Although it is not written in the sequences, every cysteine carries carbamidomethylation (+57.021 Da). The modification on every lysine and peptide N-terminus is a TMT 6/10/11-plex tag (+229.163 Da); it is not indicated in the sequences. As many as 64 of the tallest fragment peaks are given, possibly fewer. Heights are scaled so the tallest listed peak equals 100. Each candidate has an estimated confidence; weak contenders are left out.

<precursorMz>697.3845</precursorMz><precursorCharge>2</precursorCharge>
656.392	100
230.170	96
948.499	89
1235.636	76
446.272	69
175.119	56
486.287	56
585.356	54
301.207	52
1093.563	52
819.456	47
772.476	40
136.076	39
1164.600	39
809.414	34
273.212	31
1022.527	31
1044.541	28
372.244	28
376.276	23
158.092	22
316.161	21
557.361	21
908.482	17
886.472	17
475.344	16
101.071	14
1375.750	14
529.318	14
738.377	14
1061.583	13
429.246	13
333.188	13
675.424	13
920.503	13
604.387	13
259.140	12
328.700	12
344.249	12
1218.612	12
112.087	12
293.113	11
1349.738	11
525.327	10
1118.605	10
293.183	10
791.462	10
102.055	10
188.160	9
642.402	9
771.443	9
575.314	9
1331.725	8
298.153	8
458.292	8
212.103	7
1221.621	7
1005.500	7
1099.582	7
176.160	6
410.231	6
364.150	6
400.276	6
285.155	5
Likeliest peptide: AANVAYEIGTR (0.99)
Molecular formula: C58[13C]4H101N16[15N]O19
Error: -1.4 ppm
Explained intensity: 71%
Bond coverage: 10 of 10
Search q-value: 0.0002
Ion assignments: 175.119 is y1+ | 333.188 is y3+ | 446.272 is y4+ | 575.314 is y5+ | 738.377 is y6+ | 809.414 is y7+ | 908.482 is y8+ | 1022.527 is y9+ | 1093.563 is y10+ | 301.207 is b1+ | 372.244 is b2+ | 486.287 is b3+ | 585.356 is b4+ | 656.392 is b5+ | 819.456 is b6+ | 948.499 is b7+ | 1061.583 is b8+ | 1118.605 is b9+ | 158.092 is y1-NH3+ | 259.140 is y2-NH3+ | 316.161 is y3-NH3+ | 429.246 is y4-NH3+ | 1005.500 is y9-NH3+ | 273.212 is a1+ | 344.249 is a2+ | 458.292 is a3+ | 557.361 is a4+ | 791.462 is a6+ | 920.503 is a7+ | 285.155 is int. ANV | 293.113 is int. YE | 364.150 is int. AYE | 102.055 is immonium E | 112.087 is immonium R-NH3 | 136.076 is immonium Y | 230.170 is tag ion

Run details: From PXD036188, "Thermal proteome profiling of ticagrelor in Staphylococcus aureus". Sample organism: Staphylococcus aureus. Sample details: tmt mix: ticagrelor doses and temperatures (2D thermal proteome profiling). Peptides were produced with trypsin as the protease. The mass spectrometer was Q Exactive.